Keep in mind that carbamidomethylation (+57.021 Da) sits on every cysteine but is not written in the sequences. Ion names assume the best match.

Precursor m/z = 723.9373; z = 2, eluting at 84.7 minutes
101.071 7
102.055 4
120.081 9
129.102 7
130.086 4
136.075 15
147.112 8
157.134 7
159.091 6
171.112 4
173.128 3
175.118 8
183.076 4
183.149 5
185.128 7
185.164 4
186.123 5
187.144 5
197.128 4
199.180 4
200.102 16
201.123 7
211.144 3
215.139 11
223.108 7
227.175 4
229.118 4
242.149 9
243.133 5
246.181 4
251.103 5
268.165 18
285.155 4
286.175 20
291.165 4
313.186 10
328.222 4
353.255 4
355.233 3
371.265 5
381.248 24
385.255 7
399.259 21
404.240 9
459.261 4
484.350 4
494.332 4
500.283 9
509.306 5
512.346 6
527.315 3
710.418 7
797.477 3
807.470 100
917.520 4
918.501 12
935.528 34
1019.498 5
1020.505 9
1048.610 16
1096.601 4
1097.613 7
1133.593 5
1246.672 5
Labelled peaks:
- 807.470: y7
- 935.528: y8
- 381.248: b4-H2O
- 399.259: b4
- 286.175: b3
- 268.165: b3-H2O
- 1048.610: y9
- 918.501: y8-NH3
- 215.139: int(LT)
- 242.149: int(IQ)
- 500.283: y4
- 404.240: y7 2+
- 175.118: y1
- 185.128: b2
- 201.123: int(VE-CO)
- 157.134: a2
- 101.071: immonium Q
- 710.418: y6
- 512.346: b5
- 183.149: int(PL-CO)
- 187.144: int(LT-CO)
- 371.265: a4
- 328.222: int(LTL)
- 102.055: immonium E
- 199.180: int(LI-CO)
- 917.520: y8-H2O
- 494.332: b5-H2O
- 484.350: a5
- 227.175: int(LI)
- 459.261: y8-H2O 2+
- 229.118: int(VE)
- 197.128: int(PV)
- 211.144: int(PL)
- 355.233: int(LIQ)
Potential peptides:
1. ALTLIQPPLPVER | 0.99
Modified residues: none; Calculated monoisotopic mass: 1445.8606 Da; Intensity explained: 69%; Backbone bonds with an ion: 8 of 12; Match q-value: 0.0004; Observed mass: 1445.860 Da

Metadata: The material is from Marchantia polymorpha. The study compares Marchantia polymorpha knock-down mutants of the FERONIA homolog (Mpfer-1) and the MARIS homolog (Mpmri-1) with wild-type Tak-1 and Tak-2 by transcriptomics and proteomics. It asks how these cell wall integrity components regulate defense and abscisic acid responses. Conditions of this sample: run type: fraction series; material: thallus with rhizoids; pooled conditions: Tak-1, Tak-2, Mpfer-1, Mpmri-1; extract: strong cation exchange fractionation; fraction: SCX fraction 7. Digestion enzyme: trypsin. Which instrument and fragmentation? Q Exactive Plus and HCD.